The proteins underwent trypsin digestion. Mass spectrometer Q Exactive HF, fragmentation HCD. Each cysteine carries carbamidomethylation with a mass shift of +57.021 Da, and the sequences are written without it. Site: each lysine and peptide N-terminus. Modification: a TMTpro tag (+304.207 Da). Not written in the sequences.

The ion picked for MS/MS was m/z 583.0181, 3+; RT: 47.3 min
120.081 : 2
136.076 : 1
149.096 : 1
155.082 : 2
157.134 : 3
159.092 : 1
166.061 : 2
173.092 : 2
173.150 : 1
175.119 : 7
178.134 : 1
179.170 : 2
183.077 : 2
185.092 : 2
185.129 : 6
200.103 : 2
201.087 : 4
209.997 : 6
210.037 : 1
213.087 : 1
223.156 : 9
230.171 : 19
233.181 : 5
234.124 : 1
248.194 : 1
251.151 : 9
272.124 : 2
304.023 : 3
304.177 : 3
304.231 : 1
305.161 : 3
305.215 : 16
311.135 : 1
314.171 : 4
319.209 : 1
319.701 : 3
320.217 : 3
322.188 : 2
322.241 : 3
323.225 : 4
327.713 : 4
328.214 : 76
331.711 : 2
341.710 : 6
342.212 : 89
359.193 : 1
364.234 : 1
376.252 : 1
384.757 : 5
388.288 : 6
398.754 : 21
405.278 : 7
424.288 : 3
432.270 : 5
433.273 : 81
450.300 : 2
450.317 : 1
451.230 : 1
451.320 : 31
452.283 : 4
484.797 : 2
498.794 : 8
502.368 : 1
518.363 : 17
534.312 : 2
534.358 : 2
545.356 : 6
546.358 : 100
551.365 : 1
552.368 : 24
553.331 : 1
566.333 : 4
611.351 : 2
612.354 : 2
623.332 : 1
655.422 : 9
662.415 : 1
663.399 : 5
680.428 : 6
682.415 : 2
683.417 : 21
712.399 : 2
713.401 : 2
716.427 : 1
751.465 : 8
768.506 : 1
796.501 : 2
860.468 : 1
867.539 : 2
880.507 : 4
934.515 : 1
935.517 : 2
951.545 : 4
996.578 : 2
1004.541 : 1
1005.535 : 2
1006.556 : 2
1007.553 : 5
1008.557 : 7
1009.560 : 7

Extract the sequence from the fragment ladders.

The precursor ion at m/z 583.0181 carries charge 3+, so its neutral mass is 1746.032 Da.

Reading from the C-terminal end, the y series starts at water plus a proton (19.018):
y1 451.320: +432.302 = K(+304.21)
y2 552.368: +101.048 = T
y3 680.428: +128.060 = Q
y4 751.465: +71.037 = A
y5 880.507: +129.042 = E
y6 951.545: +71.038 = A
Remainder from the last y ion to MH+: 795.49 = a stretch of undetermined residues

Stepping through the b ions from the N-terminus, beginning from a proton (1.007):
b1 433.273: +432.266 = Q with the terminal +304.21
b2 546.358: +113.085 = L/I
b3 683.417: +137.059 = H
b4 796.501: +113.084 = L/I
b5 867.539: +71.038 = A
b6 996.578: +129.039 = E

Peptide: QLHLAEAQTK | calculated mass: 1746.029 Da. The masses do not tell L from I, so that choice is not read from the ladders.

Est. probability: 99%
Fragment assignments: 157.13 = LA-CO internal; 173.09 = AE-CO internal; 183.08 = AE-H2O internal; 185.13 = LA internal; 200.10 = AQ internal; 201.09 = AE internal; 223.16 = LH-CO internal; 251.15 = LH internal; 272.12 = AEA internal; 305.22 = tag ion; 314.17 = LAE internal; 322.19 = HLA internal; 331.71 = y3-H2O++; 342.21 = b3++; 364.23 = LHL internal; 398.75 = b4++; 405.28 = a1; 433.27 = b1; 451.23 = HLAE internal; 451.32 = y1; 498.79 = b6++; 518.36 = a2; 534.31 = b7++; 534.36 = y2-H2O; 546.36 = b2; 552.37 = y2; 655.42 = a3; 662.42 = y3-H2O; 663.40 = y3-NH3; 680.43 = y3; 683.42 = b3; 751.47 = y4; 768.51 = a4; 796.50 = b4; 867.54 = b5; 880.51 = y5; 934.52 = y6-NH3; 951.55 = y6; 996.58 = b6